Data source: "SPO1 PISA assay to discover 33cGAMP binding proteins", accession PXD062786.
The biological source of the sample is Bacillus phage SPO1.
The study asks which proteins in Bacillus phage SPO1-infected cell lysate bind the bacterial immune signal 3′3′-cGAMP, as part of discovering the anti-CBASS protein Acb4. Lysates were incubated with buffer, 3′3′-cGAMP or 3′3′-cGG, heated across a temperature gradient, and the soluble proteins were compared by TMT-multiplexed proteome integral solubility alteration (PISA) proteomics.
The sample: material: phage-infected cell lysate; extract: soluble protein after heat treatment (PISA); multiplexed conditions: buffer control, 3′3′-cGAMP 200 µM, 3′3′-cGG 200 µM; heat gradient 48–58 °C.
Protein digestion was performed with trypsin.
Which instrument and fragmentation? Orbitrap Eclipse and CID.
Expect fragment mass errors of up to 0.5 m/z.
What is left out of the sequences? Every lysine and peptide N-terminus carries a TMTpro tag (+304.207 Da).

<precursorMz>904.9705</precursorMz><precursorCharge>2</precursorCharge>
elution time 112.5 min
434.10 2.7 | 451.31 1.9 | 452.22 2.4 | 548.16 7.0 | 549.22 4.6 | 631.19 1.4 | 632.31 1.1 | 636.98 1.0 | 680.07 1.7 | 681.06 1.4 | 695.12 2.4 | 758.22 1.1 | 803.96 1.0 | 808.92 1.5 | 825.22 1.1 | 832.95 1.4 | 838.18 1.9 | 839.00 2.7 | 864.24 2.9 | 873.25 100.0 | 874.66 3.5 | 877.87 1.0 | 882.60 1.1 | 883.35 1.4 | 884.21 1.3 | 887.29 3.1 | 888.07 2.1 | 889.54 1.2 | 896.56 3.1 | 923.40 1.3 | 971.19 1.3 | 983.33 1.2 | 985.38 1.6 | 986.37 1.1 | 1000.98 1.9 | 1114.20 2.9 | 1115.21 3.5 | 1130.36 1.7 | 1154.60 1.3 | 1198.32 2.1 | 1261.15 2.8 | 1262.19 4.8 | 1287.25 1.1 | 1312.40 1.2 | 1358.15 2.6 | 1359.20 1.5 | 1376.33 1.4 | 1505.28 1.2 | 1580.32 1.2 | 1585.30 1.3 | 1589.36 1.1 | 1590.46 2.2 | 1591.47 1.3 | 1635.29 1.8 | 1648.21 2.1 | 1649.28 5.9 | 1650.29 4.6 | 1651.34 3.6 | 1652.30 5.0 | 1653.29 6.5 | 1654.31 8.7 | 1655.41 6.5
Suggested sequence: EAGFEFEM(+15.99)PK
Probability: 90%
Monoisotopic mass: 1807.9312 Da; Precursor mass error: -2.6 ppm; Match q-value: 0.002; Precursor neutral mass: 1807.926 Da; Stretches of unproven order: E1-E7, P9-K10
Fragment ions: y2 548.16; y3 695.12; b7 1114.20; b8 1261.15